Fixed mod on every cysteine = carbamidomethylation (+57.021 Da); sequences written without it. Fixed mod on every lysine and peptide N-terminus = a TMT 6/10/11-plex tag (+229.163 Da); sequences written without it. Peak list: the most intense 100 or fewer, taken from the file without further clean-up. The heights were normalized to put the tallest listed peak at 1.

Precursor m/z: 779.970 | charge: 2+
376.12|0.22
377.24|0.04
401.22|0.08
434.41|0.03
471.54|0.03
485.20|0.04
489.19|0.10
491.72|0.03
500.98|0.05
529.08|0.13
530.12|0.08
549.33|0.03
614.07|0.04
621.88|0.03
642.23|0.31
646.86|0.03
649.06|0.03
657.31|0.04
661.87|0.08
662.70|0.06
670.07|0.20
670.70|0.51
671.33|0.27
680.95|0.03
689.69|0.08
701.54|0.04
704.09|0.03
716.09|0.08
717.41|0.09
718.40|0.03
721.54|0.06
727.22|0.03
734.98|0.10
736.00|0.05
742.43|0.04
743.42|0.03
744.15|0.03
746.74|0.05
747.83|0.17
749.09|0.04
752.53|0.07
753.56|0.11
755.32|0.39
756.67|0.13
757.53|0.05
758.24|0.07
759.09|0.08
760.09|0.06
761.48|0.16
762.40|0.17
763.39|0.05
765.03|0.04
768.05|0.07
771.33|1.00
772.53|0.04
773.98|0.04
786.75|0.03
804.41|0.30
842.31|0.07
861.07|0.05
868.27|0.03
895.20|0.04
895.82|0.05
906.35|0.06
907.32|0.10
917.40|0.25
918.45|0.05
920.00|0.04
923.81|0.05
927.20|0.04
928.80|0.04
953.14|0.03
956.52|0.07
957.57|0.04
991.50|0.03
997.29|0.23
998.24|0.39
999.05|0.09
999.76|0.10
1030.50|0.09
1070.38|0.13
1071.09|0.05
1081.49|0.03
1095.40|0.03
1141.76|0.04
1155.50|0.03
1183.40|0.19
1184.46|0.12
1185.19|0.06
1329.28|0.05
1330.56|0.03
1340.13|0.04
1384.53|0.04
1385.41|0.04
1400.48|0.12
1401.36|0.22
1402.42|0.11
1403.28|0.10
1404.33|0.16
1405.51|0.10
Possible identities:
1. GNQLISNNIK (very strong)
Formula: C62[13C]8H121N17[15N]2O20
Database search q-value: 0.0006
Order not fixed by the main ion series: G1-N2
Labelled peaks: 376.12 is y1, 489.19 is y2, 717.41 is y4, 804.41 is y5, 917.40 is y6, 1030.50 is y7, 401.22 is b2, 529.08 is b3, 642.23 is b4, 755.32 is b5, 842.31 is b6, 956.52 is b7, 1070.38 is b8, 1183.40 is b9, 1155.50 is a9, 377.24 is y1 13C, 718.40 is y4 13C, 918.45 is y6 13C, 957.57 is b7 13C, 1184.46 is b9 13C

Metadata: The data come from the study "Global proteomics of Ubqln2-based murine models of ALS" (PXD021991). The study's record names Homo sapiens and Mus musculus. The study asks how loss or mutation of the proteasome shuttle UBQLN2, linked to familial ALS/FTD, changes the proteome of mouse neural tissue. This dataset is one TMT10-plex of hippocampus from Ubqln2 knockout and wild-type littermate male mice. It was split into 12 high-pH reversed-phase fractions, each analysed by SPS-MS3. Experimental condition: material: hippocampus; tmt channels: Ubqln2 knockout and wild type littermates mixed; method: TMT10-plex SPS-MS3, Orbitrap Fusion; fraction: 11. The proteins were cleaved with trypsin. Frag. method: CID. Fragment tolerance: 0.5 m/z.